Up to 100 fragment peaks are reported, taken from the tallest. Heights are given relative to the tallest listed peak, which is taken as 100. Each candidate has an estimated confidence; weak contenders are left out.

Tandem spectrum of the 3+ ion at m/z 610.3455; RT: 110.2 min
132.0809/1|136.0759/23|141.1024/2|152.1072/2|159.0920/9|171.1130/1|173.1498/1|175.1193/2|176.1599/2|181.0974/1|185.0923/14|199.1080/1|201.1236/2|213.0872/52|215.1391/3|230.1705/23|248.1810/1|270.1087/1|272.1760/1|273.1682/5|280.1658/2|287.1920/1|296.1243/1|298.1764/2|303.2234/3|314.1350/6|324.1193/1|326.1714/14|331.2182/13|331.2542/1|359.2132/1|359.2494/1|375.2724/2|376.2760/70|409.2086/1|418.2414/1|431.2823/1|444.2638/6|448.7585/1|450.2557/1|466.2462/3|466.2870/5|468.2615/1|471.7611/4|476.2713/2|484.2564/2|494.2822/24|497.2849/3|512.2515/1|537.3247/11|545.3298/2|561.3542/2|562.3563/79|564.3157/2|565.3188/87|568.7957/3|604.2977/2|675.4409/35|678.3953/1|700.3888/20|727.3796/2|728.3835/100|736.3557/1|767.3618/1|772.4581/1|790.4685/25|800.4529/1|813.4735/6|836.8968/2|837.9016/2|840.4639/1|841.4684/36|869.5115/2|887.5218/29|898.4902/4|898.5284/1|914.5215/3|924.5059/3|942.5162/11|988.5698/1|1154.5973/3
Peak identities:
376.2760  y1
562.3563  y2
675.4409  y3
790.4685  y4
887.5218  y5
444.2638  y5++
988.5698  y6
331.2182  b1
494.2822  b2
565.3188  b3
728.3835  b4
841.4684  b5
942.5162  b6
1154.5973  b8
359.2494  y1-NH3
545.3298  y2-NH3
273.1682  y2-NH3++
772.4581  y4-H2O
869.5115  y5-H2O
476.2713  b2-H2O
924.5059  b6-H2O
303.2234  a1
466.2870  a2
537.3247  a3
700.3888  a4
813.4735  a5
914.5215  a6
171.1130  int TP-CO
181.0974  int TP-H2O
185.0923  int PD-CO
199.1080  int TP
213.0872  int PD
215.1391  int LT
296.1243  int TPD-H2O
314.1350  int TPD
326.1714  int PDL
512.2515  int PDLW
136.0759  Imm-Y
159.0920  Imm-W
230.1705  tag ion
Suggested sequence: [+229.1629]-TYAYLTPDLWK[+229.1629] (confident, 99%)
Mods: a TMT 6/10/11-plex tag on the N-terminus and a TMT 6/10/11-plex tag on K11 | Cleavages seen: 10 of 10 | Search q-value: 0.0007 | Measured neutral mass: 1828.015 Da | Order not shown by the fragments: none

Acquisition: Sample origin: Drosophila melanogaster. Conditions of this sample: run type: fraction series; strain: w1118; material: thorax (skeletal muscle), male; mixed conditions: age 1 week and 8 weeks; fraction: 7. The peptides come from proteins digested with trypsin. Instrument: Orbitrap Fusion (fragmentation by HCD).